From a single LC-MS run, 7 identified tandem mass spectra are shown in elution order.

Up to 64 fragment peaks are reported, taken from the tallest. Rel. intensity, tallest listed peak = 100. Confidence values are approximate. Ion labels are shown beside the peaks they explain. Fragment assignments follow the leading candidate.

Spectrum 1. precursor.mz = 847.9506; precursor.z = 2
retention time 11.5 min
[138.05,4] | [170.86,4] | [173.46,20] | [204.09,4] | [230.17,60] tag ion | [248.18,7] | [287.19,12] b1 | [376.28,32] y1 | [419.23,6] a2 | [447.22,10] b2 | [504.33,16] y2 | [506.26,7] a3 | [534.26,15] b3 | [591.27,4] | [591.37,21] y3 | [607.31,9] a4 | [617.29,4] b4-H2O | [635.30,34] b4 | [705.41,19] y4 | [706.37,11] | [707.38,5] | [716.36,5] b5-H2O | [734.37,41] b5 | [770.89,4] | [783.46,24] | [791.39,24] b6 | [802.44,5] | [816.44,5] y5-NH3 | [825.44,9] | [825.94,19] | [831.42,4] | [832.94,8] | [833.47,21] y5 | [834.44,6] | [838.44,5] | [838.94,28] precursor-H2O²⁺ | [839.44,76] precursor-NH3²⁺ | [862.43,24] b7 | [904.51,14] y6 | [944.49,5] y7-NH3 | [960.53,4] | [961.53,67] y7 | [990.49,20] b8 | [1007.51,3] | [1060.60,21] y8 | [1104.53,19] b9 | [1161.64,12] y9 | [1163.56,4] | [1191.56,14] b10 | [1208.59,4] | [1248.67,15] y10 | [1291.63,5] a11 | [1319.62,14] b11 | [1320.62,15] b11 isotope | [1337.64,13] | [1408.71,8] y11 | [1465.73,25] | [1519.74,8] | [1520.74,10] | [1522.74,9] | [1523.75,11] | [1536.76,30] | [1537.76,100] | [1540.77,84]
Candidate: [TMT6plex]-GC[Carbamidomethyl]STVGAQNSQK[TMT6plex]
Confidence: 99%
Calculated monoisotopic mass: 1693.8823 Da
Error: +2.6 ppm
Bonds covered: 11 of 11
Taxon: Homo sapiens

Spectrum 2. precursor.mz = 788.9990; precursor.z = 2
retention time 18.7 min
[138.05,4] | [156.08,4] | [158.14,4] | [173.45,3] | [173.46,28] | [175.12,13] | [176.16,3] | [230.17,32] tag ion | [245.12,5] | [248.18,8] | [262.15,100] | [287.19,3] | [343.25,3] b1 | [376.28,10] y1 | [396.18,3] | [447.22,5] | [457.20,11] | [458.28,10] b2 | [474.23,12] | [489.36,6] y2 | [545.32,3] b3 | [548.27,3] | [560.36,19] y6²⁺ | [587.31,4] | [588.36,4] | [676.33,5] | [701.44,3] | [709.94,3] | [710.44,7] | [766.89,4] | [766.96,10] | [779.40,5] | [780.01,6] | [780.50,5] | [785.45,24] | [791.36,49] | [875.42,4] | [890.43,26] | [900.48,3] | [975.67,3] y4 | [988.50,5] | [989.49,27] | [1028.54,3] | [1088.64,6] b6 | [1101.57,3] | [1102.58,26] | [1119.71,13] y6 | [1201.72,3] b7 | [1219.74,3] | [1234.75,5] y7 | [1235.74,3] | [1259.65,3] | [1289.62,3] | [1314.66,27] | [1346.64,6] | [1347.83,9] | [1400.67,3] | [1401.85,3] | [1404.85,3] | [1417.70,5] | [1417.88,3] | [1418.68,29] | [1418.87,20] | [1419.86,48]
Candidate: [TMT6plex]-LDSGK[TMT6plex]ELK[TMT6plex]
Confidence: 90%
Calculated monoisotopic mass: 1575.9804 Da
Error: +1.9 ppm
Bonds covered: 6 of 7
Likely also present: [TMT6plex]-GC[Carbamidomethyl]TQDVVLPDSR, 2+, precursor 788.40. Ions: y1 = 175.12, y2 = 262.15, b2 = 447.22, y4 = 474.23, b3 = 548.27, y5 = 587.31, b4 = 676.33, y7 = 785.45, b5 = 791.36, b6 = 890.43, y8 = 900.48, b7 = 989.49, y9 = 1028.54, b8 = 1102.58, y11 = 1289.62, b10 = 1314.66

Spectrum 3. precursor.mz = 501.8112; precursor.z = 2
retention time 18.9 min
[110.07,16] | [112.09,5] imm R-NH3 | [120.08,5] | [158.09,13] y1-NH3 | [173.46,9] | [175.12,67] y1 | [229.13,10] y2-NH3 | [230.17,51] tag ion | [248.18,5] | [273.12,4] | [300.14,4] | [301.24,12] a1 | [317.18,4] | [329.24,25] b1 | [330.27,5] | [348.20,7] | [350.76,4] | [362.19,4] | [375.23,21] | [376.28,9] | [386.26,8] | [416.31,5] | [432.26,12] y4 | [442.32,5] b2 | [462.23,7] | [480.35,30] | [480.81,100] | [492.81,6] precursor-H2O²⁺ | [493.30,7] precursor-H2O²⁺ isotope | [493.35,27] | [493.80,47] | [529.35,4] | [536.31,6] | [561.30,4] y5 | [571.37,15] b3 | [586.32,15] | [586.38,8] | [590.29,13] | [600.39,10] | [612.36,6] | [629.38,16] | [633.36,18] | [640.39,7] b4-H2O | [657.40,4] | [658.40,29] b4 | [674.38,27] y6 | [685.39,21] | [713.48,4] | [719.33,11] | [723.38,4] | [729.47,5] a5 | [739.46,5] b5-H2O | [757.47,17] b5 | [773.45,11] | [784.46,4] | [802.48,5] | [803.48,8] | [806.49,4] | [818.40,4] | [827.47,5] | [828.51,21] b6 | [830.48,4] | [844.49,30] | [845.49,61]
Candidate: [TMT6plex]-VLESVAR
Confidence: 99%
Calculated monoisotopic mass: 1001.6072 Da
Error: +0.6 ppm
Bonds covered: 6 of 6
Taxon: Homo sapiens

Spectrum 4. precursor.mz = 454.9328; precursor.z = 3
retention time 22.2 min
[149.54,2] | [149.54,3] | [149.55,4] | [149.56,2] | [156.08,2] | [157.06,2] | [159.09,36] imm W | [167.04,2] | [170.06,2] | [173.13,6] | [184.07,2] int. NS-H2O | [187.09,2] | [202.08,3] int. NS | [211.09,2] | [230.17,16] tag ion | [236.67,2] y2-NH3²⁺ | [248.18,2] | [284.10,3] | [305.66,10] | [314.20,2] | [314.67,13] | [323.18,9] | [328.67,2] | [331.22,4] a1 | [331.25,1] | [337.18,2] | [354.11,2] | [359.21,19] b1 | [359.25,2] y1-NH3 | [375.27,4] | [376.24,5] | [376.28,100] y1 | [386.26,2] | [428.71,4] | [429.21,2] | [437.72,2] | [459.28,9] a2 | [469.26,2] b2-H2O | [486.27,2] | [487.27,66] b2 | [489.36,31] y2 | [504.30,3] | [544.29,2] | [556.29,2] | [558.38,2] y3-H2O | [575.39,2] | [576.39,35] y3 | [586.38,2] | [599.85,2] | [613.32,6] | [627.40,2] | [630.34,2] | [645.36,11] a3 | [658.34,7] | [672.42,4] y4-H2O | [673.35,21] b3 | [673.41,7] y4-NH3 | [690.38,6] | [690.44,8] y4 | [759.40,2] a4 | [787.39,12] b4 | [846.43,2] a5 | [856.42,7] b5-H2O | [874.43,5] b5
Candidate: [TMT6plex]-EQWNSLK[TMT6plex]
Confidence: 99%
Calculated monoisotopic mass: 1361.7709 Da
Error: +4.2 ppm
Bonds covered: 6 of 6
Taxon: Homo sapiens

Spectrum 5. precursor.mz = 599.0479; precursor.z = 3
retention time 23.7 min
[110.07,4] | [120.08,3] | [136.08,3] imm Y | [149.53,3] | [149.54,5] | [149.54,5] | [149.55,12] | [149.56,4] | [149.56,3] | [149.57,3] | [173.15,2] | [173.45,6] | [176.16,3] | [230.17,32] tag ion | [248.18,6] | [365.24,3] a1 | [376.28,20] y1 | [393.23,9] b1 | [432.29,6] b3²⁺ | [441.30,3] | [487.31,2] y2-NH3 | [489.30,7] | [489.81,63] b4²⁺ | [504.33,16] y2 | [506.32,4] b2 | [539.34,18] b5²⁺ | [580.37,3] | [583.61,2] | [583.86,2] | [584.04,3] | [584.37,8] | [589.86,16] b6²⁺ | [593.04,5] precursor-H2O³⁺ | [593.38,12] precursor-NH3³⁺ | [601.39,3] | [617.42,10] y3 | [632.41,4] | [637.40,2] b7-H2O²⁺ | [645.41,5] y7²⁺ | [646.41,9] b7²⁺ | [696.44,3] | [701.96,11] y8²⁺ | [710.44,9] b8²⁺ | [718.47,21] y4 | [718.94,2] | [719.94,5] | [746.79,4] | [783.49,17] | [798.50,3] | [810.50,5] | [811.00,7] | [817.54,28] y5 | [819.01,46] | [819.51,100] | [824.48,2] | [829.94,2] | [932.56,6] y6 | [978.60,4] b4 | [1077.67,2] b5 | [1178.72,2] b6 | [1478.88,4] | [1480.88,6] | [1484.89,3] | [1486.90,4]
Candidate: [TMT6plex]-YLK[TMT6plex]DVTLQK[TMT6plex]
Confidence: 99%
Calculated monoisotopic mass: 1794.1224 Da
Error: -0.3 ppm
Bonds covered: 8 of 8
Taxon: Homo sapiens

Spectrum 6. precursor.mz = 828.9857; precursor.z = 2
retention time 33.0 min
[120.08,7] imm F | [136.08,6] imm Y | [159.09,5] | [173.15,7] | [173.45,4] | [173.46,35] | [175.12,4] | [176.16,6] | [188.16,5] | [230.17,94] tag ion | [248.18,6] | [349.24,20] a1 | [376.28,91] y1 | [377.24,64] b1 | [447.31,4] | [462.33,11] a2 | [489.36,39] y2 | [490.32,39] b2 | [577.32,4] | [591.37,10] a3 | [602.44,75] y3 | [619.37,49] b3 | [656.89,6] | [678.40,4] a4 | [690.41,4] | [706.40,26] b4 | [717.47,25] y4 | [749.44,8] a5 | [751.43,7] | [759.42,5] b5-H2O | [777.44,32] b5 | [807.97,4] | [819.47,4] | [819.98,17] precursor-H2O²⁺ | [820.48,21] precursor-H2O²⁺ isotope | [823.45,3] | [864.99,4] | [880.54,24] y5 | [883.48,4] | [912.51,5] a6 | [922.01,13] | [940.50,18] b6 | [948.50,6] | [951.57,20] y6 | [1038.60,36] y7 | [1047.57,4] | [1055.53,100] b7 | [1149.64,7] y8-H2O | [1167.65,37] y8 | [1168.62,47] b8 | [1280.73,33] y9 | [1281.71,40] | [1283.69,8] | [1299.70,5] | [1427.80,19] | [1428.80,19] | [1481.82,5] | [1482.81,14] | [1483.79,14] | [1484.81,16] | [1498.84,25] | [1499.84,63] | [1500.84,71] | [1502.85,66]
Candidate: [TMT6plex]-FIESAYDIIK[TMT6plex]
Confidence: 99%
Calculated monoisotopic mass: 1655.9540 Da
Error: +1.7 ppm
Bonds covered: 9 of 9
Taxon: Homo sapiens

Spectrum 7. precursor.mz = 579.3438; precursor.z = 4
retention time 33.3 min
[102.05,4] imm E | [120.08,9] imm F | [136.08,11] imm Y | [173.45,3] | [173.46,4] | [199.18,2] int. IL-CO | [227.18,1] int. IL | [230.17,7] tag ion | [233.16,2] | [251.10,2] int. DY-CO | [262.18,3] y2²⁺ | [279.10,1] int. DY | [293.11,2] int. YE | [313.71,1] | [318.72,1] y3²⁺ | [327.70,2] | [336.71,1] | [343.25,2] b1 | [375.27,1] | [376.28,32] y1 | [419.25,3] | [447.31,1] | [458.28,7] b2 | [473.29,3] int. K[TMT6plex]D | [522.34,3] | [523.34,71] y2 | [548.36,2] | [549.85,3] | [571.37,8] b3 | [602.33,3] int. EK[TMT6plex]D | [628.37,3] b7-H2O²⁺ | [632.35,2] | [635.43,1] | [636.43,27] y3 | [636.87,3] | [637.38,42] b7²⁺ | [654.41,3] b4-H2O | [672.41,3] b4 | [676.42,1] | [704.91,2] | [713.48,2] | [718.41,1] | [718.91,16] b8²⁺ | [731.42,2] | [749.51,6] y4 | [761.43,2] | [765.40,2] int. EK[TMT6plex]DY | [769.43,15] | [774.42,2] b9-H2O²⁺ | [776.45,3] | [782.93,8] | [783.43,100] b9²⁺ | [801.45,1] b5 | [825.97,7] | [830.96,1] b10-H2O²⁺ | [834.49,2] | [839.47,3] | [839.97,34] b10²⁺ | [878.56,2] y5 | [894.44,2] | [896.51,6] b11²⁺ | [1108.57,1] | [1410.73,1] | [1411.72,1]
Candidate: [TMT6plex]-LDLTEK[TMT6plex]DYEILFK[TMT6plex]
Confidence: 99%
Calculated monoisotopic mass: 2313.3440 Da
Error: +0.9 ppm
Bonds covered: 11 of 12
Taxon: Homo sapiens

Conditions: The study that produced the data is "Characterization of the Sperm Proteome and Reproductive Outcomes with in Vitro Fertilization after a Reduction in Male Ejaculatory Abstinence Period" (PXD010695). Organism: Homo sapiens. The sample: material: sperm from semen; clinical group: normal. The sample was digested using trypsin. Mass spectrometer: Orbitrap Fusion. Fragmentation method: HCD.